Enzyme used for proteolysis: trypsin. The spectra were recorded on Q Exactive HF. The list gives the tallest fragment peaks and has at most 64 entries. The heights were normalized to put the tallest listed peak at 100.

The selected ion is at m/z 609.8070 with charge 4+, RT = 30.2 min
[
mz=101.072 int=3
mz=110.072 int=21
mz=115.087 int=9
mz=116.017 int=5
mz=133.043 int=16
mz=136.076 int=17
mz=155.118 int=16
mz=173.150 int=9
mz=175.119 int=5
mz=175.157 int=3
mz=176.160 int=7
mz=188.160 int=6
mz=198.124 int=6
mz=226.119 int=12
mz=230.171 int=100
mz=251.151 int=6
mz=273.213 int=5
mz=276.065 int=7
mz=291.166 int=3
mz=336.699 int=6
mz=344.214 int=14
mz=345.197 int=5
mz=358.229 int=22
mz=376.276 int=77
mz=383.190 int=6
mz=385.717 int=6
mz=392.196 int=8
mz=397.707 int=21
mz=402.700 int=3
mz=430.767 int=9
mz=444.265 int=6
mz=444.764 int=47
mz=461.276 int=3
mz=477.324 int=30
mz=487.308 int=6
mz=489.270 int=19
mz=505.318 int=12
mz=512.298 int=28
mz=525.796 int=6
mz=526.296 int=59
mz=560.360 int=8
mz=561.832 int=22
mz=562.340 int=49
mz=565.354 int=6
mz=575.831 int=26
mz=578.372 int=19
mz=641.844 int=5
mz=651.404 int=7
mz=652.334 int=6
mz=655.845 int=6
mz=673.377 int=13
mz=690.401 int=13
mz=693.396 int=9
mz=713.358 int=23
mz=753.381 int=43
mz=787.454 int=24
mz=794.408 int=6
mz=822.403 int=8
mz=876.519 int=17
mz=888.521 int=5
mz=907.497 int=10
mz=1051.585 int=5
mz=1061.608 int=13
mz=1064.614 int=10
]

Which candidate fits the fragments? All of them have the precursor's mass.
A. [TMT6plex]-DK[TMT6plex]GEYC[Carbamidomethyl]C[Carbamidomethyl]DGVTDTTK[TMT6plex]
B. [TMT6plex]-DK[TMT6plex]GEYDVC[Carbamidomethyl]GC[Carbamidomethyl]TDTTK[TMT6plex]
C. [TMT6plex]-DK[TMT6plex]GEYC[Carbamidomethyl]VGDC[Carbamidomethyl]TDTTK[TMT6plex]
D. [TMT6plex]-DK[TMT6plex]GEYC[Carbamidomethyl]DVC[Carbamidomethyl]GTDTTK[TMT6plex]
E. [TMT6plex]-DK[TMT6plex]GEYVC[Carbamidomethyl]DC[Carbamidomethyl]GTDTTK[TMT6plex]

[TMT6plex]-DK[TMT6plex]GEYVC[Carbamidomethyl]DC[Carbamidomethyl]GTDTTK[TMT6plex], choice E. Ion types: b and y; matched: 9 for A, 10 for B, 10 for C, 10 for D and 12 for E.

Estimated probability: 0.99
Fragment matches: [(133.043, "C(cam) immonium"), (136.076, "Y immonium"), (230.171, "intact tag"), (345.197, "b1"), (376.276, "y1"), (444.764, "b4^2+"), (477.324, "y2"), (526.296, "b5^2+"), (560.360, "y3-18"), (575.831, "b6^2+"), (578.372, "y3"), (655.845, "b7^2+"), (693.396, "y4"), (713.358, "b8^2+"), (888.521, "b4"), (1051.585, "b5")]